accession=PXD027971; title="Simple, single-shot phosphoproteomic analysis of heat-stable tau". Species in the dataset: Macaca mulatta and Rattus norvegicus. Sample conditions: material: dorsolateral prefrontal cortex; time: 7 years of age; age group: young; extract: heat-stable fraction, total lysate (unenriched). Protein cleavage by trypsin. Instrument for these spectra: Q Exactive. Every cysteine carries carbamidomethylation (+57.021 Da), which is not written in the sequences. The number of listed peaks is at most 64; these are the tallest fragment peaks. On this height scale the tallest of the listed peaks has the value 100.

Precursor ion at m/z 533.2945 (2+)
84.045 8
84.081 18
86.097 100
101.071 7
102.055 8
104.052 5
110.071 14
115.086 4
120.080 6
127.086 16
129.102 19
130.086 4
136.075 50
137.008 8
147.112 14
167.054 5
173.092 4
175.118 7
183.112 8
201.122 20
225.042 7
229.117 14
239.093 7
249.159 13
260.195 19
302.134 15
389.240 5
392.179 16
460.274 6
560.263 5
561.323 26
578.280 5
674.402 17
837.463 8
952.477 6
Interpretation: LDYITAEIK (99%)
PTMs: none
Chemical formula: C49H80N10O16
Bond coverage: 7 of 8
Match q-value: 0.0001
Measured neutral mass: 1064.574 Da
Ion assignments:
m/z 84.045: Imm-E-H2O
m/z 84.081: Imm-K-NH3
m/z 86.097: Imm-L/I
m/z 102.055: Imm-E
m/z 129.102: y1-H2O
m/z 130.086: y1-NH3
m/z 136.075: Imm-Y
m/z 147.112: y1
m/z 173.092: TA internal
m/z 201.122: a2
m/z 229.117: b2
m/z 260.195: y2
m/z 302.134: TAE internal
m/z 389.240: y3
m/z 392.179: b3
m/z 460.274: y4
m/z 561.323: y5
m/z 674.402: y6
m/z 837.463: y7